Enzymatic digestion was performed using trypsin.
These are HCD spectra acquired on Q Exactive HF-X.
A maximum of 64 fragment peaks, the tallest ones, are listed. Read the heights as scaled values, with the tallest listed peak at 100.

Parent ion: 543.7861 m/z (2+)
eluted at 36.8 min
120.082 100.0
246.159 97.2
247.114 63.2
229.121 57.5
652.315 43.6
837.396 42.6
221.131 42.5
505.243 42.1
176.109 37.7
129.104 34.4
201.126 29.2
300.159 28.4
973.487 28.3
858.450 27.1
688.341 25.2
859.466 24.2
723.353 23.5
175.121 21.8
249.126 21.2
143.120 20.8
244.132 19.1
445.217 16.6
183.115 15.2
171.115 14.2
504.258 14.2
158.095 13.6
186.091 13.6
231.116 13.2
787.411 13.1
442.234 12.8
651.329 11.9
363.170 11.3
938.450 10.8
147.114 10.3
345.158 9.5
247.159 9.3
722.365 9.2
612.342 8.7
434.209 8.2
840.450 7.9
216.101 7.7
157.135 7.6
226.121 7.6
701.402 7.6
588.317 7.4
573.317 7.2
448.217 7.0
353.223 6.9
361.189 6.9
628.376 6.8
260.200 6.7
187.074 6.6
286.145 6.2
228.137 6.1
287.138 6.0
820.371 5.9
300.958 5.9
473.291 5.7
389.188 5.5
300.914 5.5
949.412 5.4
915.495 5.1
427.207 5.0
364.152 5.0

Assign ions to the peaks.
- 247.11: y2
- 445.22: y4
- 573.32: y5
- 688.34: y6
- 787.41: y7
- 858.45: y8
- 973.49: y9
- 229.12: b2
- 300.16: b3
- 840.45: b8
- 427.21: y4-H2O
- 201.13: a2
- 286.15: int. DAV
- 442.23: int. DKPT

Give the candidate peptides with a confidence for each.
IDAVDKPTPM
Confidence in the match: near certain
Alternative assignments: n/a

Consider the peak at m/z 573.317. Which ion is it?
The peak at m/z 573.317 is y5: the last 5 residues (KPTPM), charge 1+.

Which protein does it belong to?
ATP-dependent Clp protease ATP-binding subunit (KII88_06655, A0AB35FZZ1, Leuconostoc gelidum), residues 409 to 418; it is shared, with other genes numbering 1.

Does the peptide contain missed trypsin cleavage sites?
Missed sites: 0.

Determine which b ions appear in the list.
b2, b3 and b8.